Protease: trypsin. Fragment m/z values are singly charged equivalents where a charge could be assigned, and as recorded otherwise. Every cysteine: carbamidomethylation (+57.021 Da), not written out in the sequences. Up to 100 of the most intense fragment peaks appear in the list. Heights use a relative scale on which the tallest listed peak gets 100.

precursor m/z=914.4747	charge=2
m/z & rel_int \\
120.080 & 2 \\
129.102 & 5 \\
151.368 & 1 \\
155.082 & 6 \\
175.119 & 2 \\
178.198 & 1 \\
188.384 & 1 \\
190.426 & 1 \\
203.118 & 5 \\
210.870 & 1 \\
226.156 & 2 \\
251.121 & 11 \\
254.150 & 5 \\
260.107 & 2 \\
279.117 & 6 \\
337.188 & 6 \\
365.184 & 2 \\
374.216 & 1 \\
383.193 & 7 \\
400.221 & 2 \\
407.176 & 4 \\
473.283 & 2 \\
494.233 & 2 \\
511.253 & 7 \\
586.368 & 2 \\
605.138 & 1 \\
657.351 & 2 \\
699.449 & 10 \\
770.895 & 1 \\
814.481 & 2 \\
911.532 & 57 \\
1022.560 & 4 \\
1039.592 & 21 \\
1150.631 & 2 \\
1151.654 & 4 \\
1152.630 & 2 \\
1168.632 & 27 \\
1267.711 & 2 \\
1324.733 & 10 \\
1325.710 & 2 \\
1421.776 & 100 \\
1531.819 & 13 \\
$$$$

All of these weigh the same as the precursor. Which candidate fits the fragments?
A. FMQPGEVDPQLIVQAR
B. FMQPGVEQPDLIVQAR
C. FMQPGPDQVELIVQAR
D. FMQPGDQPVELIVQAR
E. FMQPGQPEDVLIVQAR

B: FMQPGVEQPDLIVQAR. Match counts for b and y ions: 11 for A, 14 for B, 10 for C, 10 for D and 10 for E.

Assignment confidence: 0.99
Peaks accounted for: 1421.776 y13, 911.532 y8, 1168.632 y10, 1039.592 y9, 1531.819 y14-H2O, 251.121 a2, 699.449 y6, 1324.733 y12, 511.253 int(PGVEQ), 383.193 int(PGVE), 279.117 b2, 155.082 int(PG), 254.150 int(PGV), 1022.560 y9-NH3, 407.176 b3, 586.368 y5, 473.283 y4, 175.119 y1, 1150.631 y10-H2O, 1267.711 y11, 260.107 int(MQ), 120.080 immonium F, 814.481 y7, 374.216 y3